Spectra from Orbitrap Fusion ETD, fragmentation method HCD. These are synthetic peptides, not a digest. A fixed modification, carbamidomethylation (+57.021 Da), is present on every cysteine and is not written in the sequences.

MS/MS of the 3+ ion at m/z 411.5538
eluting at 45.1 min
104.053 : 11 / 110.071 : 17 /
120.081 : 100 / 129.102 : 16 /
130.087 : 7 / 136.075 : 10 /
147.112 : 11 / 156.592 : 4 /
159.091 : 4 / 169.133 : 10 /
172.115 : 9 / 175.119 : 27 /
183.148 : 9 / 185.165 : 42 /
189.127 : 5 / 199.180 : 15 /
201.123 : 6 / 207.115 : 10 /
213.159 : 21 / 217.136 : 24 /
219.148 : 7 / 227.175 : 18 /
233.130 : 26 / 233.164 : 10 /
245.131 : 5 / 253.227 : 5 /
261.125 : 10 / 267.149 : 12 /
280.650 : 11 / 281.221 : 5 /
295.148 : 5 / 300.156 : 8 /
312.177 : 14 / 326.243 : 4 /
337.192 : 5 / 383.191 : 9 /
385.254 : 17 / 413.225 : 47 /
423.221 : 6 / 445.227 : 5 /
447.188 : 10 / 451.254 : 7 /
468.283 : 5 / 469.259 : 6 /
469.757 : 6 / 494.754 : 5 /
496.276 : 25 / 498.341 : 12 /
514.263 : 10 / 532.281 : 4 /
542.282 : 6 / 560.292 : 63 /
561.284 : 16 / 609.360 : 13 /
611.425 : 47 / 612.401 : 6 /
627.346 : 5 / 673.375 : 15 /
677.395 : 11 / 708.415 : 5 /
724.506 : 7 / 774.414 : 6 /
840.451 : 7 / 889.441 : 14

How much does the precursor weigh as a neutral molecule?
The neutral mass is 1231.640 Da, from (m/z − 1.00728) × 3.

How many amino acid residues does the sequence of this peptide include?
10 amino acid residues.

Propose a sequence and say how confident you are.
M[Oxidation]LADLLFTHR, probability 99%

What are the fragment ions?
mz,ion
175.119,y1 +R
312.177,y2 +H
156.592,y2^2
413.225,y3 +T
207.115,y3^2
280.650,y4^2 +F
337.192,y5^2 +L
451.254,y7^2 +DL
261.125,b2 +M[Oxidation]L
447.188,b4 +AD
295.148,y2-NH3
542.282,y4-H2O
383.191,b4-CH4SO
496.276,b5-CH4SO
609.360,b6-CH4SO
233.130,a2
199.180,internal-LL-CO
227.175,internal-LL
300.156,internal-LAD
104.053,imm M
110.071,imm H
120.081,imm F

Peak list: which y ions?
y1, y2, y3, y4, y5 and y7.